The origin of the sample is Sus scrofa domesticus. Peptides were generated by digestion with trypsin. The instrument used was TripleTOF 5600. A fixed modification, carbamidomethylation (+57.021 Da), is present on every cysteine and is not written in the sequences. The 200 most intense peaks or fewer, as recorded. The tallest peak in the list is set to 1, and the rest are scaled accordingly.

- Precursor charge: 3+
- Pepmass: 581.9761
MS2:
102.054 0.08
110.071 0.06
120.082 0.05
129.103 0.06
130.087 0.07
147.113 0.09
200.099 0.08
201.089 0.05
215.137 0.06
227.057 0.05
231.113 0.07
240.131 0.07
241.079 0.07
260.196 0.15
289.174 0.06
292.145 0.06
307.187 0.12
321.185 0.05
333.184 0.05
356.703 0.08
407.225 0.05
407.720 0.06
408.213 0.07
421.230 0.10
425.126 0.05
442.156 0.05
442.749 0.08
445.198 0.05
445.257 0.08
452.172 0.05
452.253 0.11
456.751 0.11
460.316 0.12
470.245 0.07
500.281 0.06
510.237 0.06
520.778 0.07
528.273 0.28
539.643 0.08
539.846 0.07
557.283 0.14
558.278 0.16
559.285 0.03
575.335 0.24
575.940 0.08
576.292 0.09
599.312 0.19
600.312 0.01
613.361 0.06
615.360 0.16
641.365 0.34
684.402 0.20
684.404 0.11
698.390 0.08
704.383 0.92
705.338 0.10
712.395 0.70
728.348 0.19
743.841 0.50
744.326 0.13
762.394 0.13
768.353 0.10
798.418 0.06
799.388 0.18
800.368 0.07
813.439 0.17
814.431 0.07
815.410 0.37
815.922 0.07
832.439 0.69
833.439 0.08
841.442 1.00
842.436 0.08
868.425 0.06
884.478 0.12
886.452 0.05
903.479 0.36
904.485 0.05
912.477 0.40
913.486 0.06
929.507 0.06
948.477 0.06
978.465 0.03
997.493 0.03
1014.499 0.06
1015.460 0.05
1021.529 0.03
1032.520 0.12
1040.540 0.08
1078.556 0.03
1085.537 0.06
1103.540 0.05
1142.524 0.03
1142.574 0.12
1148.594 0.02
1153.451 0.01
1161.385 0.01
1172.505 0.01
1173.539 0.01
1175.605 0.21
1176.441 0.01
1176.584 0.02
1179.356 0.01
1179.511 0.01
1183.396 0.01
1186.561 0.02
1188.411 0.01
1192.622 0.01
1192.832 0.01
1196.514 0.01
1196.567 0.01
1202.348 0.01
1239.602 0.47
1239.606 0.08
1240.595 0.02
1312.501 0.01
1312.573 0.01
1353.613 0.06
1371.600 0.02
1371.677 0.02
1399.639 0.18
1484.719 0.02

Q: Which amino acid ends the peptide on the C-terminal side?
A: K (lysine).

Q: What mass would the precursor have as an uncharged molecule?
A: M = (m/z − 1.00728) × 3 = 1742.906 Da.

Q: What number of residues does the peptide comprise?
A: 15 residues.

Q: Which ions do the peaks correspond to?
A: 147.113 = y1, 260.196 = y2, 460.316 = y4, 575.335 = y5, 704.383 = y6, 832.439 = y7, 903.479 = y8, 1032.520 = y9, 1103.540 = y10, 815.922 = y14²⁺, 528.273 = b4, 641.365 = b5, 321.185 = b5²⁺, 712.395 = b6, 356.703 = b6²⁺, 841.442 = b7, 421.230 = b7²⁺, 912.477 = b8, 456.751 = b8²⁺, 1040.540 = b9, 520.778 = b9²⁺, 1484.719 = b13, 129.103 = y1-H2O, 130.087 = y1-NH3, 814.431 = y7-H2O, 815.410 = y7-NH3, 407.720 = y7-H2O²⁺, 408.213 = y7-NH3²⁺, 886.452 = y8-NH3, 1014.499 = y9-H2O, 1085.537 = y10-H2O, 1353.613 = b12-H2O, 215.137 = a2, 500.281 = a4, 684.404 = a6, 884.478 = a8, 576.292 = prec-NH3³⁺, 201.089 = internal AE, 102.054 = immonium E, 833.439 = y7 isotope, 904.485 = y8 isotope, 913.486 = b8 isotope

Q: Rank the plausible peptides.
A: IERELAEAQEDSILK (confidence 0.99)